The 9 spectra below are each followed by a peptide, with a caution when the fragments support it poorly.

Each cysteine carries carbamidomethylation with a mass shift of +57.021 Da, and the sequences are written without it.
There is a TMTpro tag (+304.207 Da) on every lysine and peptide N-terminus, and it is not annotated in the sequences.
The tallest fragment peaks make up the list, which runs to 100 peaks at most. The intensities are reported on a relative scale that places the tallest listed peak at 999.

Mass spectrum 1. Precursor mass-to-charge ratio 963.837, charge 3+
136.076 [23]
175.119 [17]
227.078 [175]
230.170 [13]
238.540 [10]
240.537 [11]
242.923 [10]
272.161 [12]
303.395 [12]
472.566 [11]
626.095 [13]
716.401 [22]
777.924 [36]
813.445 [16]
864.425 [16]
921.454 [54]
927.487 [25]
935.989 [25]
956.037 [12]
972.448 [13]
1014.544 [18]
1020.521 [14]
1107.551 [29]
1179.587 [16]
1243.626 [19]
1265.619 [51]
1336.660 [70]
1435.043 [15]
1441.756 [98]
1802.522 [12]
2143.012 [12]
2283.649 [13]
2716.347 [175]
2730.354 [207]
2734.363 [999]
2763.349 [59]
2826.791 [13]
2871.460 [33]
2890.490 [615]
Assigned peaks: y1 +R (175.119); y8 (864.425); y9 +G (921.454); y10 +V (1020.521); y11 +S (1107.551); y13 +SA (1265.619); y14 +A (1336.660); b5-NH3 (716.401); b6-NH3 (813.445); imm Y (136.076)
What it could be:
- TGGGRPLGYYNIASASVGFQAGAQSR | good, 90%

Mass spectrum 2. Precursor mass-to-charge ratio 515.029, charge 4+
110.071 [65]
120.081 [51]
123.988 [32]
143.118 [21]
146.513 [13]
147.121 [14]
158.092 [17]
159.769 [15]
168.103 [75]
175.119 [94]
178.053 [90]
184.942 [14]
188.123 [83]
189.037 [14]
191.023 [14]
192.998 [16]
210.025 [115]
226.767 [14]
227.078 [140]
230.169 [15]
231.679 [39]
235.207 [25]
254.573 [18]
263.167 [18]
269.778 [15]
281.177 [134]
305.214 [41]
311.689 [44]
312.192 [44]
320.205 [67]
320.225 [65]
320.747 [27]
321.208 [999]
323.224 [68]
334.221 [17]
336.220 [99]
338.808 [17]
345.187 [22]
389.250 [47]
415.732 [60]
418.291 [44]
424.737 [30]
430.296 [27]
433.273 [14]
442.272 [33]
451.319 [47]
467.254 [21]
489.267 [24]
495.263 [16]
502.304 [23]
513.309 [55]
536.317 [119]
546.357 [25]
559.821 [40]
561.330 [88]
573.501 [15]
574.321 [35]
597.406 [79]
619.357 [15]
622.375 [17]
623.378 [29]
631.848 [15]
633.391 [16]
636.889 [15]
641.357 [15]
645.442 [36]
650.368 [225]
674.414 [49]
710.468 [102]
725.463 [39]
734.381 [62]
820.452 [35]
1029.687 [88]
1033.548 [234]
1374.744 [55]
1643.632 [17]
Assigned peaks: y1 +R (175.119); y3 +TI (389.250); y4 +F (536.317); b1 +H (442.272); b2 +A (513.309); b3 +H (650.368); b5(2+) +PT (424.737); b7 +QG (1033.548); b7(3+) (345.187); b10 +LLD (1374.744); y1-NH3 (158.092); y5-CH4SO (619.357); y6-CH4SO (734.381); b5-H2O(2+) (415.732); a3 (622.375); imm H (110.071); imm F (120.081); cleaved tag (305.214)
What it could be:
- HAHPTQGLLDM[+15.9949]FTIR | good, 95%

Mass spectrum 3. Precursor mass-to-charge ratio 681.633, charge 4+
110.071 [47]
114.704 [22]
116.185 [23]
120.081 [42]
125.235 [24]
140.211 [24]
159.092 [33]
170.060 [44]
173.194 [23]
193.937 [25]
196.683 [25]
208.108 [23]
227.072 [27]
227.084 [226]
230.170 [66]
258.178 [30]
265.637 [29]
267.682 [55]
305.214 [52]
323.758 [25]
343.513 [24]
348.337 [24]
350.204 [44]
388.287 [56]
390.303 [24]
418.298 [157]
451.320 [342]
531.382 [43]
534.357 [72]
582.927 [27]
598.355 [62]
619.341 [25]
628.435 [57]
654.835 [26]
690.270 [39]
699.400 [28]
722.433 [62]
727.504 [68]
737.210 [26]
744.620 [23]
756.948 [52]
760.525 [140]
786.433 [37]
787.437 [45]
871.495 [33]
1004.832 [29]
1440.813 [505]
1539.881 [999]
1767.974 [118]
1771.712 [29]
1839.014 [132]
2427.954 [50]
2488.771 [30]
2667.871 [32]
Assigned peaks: y1 +K (451.320); y2 +M[+15.9949] (598.355); y3 +T (699.400); y3(2+) (350.204); y4 +S (786.433); b14 (1767.974); b15 +A (1839.014); y2-CH4SO (534.357); y4-CH4SO (722.433); imm H (110.071); imm F (120.081); cleaved tag (305.214)
What it could be:
- MPIVFVTGHGDVPLAVSTM[+15.9949]K | fair, 75%

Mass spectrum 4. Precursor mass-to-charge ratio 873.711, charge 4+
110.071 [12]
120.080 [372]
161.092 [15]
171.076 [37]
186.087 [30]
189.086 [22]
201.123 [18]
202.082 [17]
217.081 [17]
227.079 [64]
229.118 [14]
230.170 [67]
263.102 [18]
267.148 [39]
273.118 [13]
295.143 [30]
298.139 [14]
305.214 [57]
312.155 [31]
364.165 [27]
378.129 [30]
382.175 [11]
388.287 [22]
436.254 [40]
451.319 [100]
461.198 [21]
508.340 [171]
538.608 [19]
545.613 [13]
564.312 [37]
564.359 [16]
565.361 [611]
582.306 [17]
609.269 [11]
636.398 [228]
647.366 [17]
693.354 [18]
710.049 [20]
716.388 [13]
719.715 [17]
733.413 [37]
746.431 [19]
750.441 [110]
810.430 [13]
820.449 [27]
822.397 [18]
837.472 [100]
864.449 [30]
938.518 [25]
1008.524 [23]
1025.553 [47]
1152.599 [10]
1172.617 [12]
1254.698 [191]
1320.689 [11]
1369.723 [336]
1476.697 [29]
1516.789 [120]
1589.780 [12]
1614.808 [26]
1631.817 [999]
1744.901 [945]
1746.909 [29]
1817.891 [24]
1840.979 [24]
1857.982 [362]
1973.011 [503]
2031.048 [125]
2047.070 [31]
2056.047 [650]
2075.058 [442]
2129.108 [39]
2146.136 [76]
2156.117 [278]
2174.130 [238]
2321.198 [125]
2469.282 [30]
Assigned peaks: y1 +K (451.319); y2 +G (508.340); y3 +G (565.361); y4 +A (636.398); y5 +N (750.441); y6 +S (837.472); y7 +T (938.518); y8 +S (1025.553); y9 +F (1172.617); b1 +M (436.254); b2 +Q (564.312); b3 +E (693.354); b4 +E (822.397); b5 +K (1254.698); b6 +D (1369.723); b7 +F (1516.789); b8 +D (1631.817); b9 +L (1744.901); b10 +I (1857.982); b11 +D (1973.011); y5-NH3 (733.413); y6-NH3 (820.449); y8-NH3 (1008.524); b9-NH3(2+) (864.449); b12-H2O (2056.047); b13-NH3 (2156.117); ST-CO internal (161.092); ST-H2O internal (171.076); NA internal (186.087); ST internal (189.086); TV internal (201.123); SN internal (202.082); DT internal (217.081); DL internal (229.118); DF internal (263.102); FF-CO internal (267.148); SNA internal (273.118); FF internal (295.143); FFS-H2O internal (364.165); DFD internal (378.129); FFS internal (382.175); KDFD internal (810.430); imm F (120.080); cleaved tag (305.214)
What it could be:
- MQEEKDFDLIDTVFFSTSNAGGK | firm, 99%

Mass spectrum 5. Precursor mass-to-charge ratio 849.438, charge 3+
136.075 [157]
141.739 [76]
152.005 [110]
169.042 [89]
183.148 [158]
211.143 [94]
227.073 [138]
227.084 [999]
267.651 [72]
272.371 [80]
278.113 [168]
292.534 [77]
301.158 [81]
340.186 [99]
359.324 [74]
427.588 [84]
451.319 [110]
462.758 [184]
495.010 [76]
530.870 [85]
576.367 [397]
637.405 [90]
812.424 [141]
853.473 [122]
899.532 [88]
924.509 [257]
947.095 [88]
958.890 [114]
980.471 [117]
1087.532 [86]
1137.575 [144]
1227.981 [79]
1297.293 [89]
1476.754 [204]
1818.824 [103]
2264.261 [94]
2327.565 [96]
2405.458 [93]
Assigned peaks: y8 (980.471); b3 +ASI (576.367); b5 +YN (853.473); b6 +A (924.509); imm Y (136.075)
What it could be:
- ASIYNAM[+15.9949]PLEGVEALVDFMR | tentative, 45%
- ASIYNAMPLEGVEALVDFM[+15.9949]R | speculative, 15%

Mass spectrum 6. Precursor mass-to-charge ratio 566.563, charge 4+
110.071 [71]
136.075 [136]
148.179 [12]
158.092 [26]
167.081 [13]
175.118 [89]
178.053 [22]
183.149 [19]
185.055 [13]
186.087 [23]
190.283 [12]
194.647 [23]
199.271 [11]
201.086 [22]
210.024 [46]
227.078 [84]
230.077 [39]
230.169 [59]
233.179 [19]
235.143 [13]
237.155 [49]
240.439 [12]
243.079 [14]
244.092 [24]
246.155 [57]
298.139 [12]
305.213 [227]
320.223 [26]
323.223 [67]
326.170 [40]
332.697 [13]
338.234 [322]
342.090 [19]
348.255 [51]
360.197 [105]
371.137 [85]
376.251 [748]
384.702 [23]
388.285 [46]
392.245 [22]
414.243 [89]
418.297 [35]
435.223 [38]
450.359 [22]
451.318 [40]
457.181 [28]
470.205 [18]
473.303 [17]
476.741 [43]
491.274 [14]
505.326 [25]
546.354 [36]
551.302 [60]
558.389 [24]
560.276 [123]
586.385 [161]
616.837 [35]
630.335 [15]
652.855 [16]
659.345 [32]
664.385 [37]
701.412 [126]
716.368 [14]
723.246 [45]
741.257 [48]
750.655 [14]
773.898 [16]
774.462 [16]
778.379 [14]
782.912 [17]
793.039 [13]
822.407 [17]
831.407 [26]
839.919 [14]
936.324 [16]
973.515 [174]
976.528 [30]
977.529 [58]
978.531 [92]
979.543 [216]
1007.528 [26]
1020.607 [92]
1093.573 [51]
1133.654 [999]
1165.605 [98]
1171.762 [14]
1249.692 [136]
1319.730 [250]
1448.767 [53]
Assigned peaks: y1 +R (175.118); y6 (1020.607); y9 +ANN (1319.730); y10 +E (1448.767); b1 +A (376.251); b2 +P (473.303); b3 +I (586.385); b4 +D (701.412); y1-NH3 (158.092); a1 (348.255); a3 (558.389); PID internal (326.170); cleaved tag (305.213)
What it could be:
- APIDNEANNGLKNER | good, 95%

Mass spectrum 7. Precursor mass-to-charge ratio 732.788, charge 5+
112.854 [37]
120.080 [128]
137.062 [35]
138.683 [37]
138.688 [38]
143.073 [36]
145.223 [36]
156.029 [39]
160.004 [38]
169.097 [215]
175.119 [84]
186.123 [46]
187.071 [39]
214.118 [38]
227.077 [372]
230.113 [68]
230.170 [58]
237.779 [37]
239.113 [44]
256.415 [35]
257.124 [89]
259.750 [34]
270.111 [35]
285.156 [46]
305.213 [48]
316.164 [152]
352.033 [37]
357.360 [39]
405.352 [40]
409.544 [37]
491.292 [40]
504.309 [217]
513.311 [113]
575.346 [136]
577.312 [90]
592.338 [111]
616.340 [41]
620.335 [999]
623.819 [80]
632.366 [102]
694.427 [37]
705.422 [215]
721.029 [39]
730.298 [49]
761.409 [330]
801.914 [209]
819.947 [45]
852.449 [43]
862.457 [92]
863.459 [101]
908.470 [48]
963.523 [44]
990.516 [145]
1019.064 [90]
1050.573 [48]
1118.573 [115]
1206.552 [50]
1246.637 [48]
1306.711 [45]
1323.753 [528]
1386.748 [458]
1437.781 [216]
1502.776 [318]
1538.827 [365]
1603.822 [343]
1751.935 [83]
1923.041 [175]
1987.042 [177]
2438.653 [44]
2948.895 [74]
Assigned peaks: y1 +R (175.119); y5 (577.312); y13 (1386.748); y15(2+) +TD (801.914); y17(2+) +NV (908.470); b2 +AQ (504.309); b3 +A (575.346); b4 +G (632.366); b5 +E (761.409); b6 +T (862.457); b7 +Q (990.516); b8 +Q (1118.573); b9 +Q (1246.637); y5-CH4SO (513.311); y14-CH4SO (1437.781); y15-CH4SO (1538.827); y17-CH4SO (1751.935); QAG internal (257.124); GLN internal (285.156); PAF internal (316.164); imm F (120.080); cleaved tag (305.213); b6 isotope (863.459)
What it could be:
- AQAGETQQQPAFIGLNVTDGGITRPLDM[+15.9949]AALR | good, 90%

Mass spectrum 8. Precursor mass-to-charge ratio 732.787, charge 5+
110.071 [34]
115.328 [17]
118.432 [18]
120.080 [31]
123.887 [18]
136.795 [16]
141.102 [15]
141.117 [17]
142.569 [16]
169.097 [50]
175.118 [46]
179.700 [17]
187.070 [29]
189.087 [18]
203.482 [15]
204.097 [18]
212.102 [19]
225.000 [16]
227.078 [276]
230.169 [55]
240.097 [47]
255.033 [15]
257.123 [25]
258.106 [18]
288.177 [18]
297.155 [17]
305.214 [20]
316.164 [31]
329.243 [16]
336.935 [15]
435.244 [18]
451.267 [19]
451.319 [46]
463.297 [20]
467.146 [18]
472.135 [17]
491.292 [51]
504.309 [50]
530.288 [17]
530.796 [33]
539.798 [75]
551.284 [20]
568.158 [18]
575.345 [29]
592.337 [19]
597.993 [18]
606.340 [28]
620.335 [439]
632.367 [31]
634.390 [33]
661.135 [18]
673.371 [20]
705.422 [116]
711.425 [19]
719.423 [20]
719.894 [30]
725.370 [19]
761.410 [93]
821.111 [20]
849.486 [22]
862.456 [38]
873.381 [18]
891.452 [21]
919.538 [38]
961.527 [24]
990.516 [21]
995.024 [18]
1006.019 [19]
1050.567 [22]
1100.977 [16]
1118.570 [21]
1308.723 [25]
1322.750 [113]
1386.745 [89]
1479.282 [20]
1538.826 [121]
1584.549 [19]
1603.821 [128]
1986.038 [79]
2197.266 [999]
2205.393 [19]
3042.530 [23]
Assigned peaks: y1 +R (175.118); y13 (1386.745); y19 (1986.038); b2 +AQ (504.309); b3 +A (575.345); b4 +G (632.367); b5 +E (761.410); b6 +T (862.456); b7 +Q (990.516); b8 +Q (1118.570); y13-CH4SO (1322.750); y15-CH4SO (1538.826); imm F (120.080); cleaved tag (305.214)
What it could be:
- AQAGETQQQPAFIGLNVTDGGITRPLDM[+15.9949]AALR | good, 90%

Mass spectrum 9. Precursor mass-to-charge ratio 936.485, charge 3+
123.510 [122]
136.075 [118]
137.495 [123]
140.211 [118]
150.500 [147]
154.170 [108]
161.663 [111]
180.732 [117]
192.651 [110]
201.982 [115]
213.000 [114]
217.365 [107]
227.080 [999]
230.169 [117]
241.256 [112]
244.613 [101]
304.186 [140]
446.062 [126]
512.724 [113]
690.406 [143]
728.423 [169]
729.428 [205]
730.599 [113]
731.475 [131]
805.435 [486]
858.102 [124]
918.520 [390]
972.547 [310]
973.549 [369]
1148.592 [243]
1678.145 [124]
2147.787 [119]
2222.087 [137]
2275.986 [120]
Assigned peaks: y4 (728.423); y6 +PF (972.547); b4 (690.406); b5 +D (805.435); b6 +I (918.520); imm Y (136.075); y6 isotope (973.549)
What it could be:
- TGQVDINGGPFNM[+15.9949]LAPFGGYK | fair, 80%

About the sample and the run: Digest: trypsin. These spectra were measured on Orbitrap Exploris 480. The software merged each recognised isotope cluster into one peak at charge 1.